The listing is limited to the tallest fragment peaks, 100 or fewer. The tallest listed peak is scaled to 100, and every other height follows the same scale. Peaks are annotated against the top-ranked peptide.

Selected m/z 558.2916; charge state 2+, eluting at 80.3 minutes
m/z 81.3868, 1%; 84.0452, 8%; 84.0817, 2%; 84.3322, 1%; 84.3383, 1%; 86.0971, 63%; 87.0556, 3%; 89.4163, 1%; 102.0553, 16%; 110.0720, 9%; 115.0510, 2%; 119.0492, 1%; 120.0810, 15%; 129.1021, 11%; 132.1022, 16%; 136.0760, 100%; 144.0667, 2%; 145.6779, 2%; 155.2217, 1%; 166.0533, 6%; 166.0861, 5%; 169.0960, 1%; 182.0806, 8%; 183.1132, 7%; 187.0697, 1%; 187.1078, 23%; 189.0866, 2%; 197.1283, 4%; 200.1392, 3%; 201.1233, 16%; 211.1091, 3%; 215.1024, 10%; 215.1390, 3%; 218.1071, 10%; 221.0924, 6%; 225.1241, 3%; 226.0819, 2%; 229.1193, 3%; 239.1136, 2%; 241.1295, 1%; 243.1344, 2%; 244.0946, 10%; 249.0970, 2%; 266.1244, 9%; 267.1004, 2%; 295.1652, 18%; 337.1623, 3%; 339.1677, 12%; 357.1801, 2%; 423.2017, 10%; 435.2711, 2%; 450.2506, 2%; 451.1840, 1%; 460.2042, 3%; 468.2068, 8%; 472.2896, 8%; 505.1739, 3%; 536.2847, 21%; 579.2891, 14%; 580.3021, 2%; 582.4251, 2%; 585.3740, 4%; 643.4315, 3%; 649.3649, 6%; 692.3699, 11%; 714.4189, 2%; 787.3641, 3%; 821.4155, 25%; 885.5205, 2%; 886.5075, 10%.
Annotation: 84.05: immonium E-H2O | 86.10: immonium L/I | 102.06: immonium E | 110.07: immonium H | 132.10: y1 | 136.08: immonium Y | 215.14: int(LE-CO) | 225.12: int(LE-H2O) | 243.13: int(LE) | 249.10: b2-NH3 | 266.12: b2 | 295.17: y2 | 337.16: b3 | 450.25: b4 | 579.29: b5 | 692.37: b6 | 821.42: b7
Call: HQALELEYL (0.99)
Calculated mass: 1114.5659 Da | Intensity explained: 53% | Cleavages seen: 7 of 8 | Stretches of unproven order: H1-Q2

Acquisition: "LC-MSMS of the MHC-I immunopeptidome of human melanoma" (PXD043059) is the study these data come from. Source organism: Homo sapiens. The sample: extract: MHC class I immunoprecipitated peptides. No protease step here; the peptides were measured undigested. Measured on orbitrap.